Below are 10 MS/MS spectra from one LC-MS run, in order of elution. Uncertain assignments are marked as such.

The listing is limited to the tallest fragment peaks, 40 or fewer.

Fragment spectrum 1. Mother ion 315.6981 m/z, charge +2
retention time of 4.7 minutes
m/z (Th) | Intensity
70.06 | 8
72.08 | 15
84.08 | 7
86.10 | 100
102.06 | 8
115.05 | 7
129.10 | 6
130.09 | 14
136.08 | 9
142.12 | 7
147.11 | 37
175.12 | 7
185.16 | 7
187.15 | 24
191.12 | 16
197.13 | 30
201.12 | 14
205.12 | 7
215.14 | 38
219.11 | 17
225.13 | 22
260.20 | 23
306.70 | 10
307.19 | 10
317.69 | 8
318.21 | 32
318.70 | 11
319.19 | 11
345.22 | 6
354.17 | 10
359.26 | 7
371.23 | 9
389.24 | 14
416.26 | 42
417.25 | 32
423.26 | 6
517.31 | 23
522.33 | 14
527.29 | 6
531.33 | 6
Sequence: no peptide assigned
Precursor neutral mass: 629.382 Da

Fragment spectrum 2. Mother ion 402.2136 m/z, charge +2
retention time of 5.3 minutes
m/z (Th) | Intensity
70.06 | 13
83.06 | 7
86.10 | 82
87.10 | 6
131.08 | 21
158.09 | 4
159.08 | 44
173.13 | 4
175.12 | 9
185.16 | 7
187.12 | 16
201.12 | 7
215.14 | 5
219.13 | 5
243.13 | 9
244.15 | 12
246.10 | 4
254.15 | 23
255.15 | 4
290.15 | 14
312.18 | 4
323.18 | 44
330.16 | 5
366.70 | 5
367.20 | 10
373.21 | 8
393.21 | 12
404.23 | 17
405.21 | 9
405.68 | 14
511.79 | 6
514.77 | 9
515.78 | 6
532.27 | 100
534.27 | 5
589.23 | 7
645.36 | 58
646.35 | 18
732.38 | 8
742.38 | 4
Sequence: ASIEIDR 60% / something else 40%
Precursor neutral mass: 802.413 Da
Peak annotations: y4 532.27, immonium L/I 86.10, y5 645.36, b2 159.08, y5^2+ 323.18, b3-H2O 254.15, a2 131.08, y2 290.15, parent-H2O^2+ 393.21, int(IE) 243.13, y1 175.12, y6 732.38, int(SI) 201.12, y6^2+ 366.70, int(SI-CO) 173.13, y1-NH3 158.09

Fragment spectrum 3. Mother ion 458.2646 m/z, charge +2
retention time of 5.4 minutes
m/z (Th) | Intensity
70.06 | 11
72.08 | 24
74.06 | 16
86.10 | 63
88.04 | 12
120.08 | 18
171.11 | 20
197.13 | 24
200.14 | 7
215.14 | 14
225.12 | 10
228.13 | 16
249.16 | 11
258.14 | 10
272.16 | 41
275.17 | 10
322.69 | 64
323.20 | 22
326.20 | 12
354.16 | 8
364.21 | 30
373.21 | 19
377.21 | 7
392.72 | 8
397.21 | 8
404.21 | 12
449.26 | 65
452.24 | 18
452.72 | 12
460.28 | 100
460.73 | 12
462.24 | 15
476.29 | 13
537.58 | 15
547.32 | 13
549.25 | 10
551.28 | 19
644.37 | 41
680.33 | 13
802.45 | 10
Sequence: IGTPAVTTR 45% / LGTPAVTTR 45%
Precursor neutral mass: 914.515 Da
Peak annotations (first sequence): parent-H2O^2+ 449.26, y6^2+ 322.69, immonium L/I 86.10, b3 272.16, y6 644.37, y7-H2O^2+ 364.21, immonium V 72.08, b2 171.11, y7^2+ 373.21, immonium T 74.06, y4 476.29, y5 547.32, immonium P 70.06, y8 802.45, y8-H2O^2+ 392.72, y3 377.21

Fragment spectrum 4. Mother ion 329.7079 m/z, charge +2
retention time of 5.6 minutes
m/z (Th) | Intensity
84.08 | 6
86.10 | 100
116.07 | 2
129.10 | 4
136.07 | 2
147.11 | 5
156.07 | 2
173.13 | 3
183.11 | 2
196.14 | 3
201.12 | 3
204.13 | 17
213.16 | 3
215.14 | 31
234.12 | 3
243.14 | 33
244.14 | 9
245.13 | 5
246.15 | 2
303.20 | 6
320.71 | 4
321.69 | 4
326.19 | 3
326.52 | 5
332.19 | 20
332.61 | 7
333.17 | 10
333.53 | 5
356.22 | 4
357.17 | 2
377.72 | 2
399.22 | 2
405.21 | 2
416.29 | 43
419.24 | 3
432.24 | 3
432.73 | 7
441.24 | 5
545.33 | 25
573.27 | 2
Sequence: unassigned
Precursor neutral mass: 657.401 Da

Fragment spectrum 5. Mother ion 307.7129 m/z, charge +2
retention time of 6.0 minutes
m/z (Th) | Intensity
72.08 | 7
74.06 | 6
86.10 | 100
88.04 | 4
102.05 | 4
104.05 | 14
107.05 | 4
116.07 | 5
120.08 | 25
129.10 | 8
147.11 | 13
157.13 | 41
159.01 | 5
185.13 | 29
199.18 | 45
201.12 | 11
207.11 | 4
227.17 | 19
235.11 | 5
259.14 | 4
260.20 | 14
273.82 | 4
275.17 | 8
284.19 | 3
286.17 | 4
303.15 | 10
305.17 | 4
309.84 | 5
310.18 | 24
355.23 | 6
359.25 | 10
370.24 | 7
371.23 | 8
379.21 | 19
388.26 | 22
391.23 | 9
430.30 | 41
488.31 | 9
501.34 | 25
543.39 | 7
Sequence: unknown
Precursor neutral mass: 613.411 Da

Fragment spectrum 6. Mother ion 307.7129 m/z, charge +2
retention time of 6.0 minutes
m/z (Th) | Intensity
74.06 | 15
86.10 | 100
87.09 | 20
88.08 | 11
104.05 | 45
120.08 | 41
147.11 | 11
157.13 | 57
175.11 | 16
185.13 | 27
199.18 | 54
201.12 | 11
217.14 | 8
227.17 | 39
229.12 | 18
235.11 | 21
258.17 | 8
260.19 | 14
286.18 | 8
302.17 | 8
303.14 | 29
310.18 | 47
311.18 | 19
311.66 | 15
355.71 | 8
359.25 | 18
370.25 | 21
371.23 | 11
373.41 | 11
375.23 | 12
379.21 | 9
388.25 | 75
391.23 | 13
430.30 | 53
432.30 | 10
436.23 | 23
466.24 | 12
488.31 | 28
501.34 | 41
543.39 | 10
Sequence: no confident match
Precursor neutral mass: 613.411 Da

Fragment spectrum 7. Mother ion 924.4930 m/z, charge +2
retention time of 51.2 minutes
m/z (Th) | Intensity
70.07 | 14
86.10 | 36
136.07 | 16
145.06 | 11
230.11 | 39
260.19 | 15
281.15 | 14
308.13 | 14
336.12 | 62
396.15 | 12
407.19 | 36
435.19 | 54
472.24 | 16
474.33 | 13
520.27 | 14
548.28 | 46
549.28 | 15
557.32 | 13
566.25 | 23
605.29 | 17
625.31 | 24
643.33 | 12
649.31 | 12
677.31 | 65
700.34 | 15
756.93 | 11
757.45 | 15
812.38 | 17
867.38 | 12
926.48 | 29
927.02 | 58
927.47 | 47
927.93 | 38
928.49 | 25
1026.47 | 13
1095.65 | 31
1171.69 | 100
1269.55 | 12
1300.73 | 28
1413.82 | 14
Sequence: none found
Precursor neutral mass: 1846.971 Da

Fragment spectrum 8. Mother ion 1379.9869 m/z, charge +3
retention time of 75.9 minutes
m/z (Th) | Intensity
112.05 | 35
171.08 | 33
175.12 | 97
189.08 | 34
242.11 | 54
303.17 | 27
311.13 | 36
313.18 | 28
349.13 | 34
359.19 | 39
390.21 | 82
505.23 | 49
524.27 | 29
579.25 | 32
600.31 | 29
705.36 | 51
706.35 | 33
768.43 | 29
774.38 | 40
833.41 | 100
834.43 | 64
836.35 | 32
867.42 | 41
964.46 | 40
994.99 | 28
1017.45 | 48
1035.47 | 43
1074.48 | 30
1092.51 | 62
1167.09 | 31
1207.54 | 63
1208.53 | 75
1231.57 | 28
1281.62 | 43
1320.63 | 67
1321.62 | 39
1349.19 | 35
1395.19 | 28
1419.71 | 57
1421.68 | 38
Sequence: not identified
Precursor neutral mass: 4136.939 Da
Part of the spectrum fits: TSAVEMESTVSNLNITDAQSAQQAIQVLDGAMQSLDSQR [z=3] - y1 175.12, y4 505.23, y7 833.41, y8 964.46, b10 1035.47, y10 1092.51, y11 1207.54, y12 1320.63

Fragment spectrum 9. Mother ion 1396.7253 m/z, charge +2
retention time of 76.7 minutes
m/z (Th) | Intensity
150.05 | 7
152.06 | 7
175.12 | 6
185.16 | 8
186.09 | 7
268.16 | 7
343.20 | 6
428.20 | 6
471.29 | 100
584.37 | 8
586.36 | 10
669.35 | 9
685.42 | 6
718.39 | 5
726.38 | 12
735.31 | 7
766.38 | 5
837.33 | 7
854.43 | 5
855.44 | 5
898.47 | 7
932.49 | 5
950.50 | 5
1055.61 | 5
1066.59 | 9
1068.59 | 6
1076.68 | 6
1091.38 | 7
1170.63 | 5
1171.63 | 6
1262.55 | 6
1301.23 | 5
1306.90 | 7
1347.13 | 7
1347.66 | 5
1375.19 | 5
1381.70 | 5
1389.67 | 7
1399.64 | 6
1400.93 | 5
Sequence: not identified
Precursor neutral mass: 2791.436 Da

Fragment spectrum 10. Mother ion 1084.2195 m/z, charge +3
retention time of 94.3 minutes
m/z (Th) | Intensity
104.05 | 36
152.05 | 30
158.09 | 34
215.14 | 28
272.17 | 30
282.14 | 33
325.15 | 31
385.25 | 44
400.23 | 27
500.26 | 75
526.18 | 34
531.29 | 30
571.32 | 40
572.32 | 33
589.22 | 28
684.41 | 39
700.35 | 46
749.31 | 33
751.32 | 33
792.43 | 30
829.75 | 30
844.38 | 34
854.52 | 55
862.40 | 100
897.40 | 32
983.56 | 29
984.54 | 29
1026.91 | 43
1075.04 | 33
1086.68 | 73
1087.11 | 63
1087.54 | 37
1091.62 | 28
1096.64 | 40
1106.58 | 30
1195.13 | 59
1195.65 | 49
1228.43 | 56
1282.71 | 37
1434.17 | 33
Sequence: unidentified
Precursor neutral mass: 3249.637 Da

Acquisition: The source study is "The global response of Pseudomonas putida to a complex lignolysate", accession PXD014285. The biological source of the sample is Pseudomonas putida KT2440. Sample details: strain: KT2440; material: cell pellet; time: 10 hours. Digestion of the proteins employed trypsin. What were the spectra measured on? 6550 iFunnel Q-TOF LC/MS.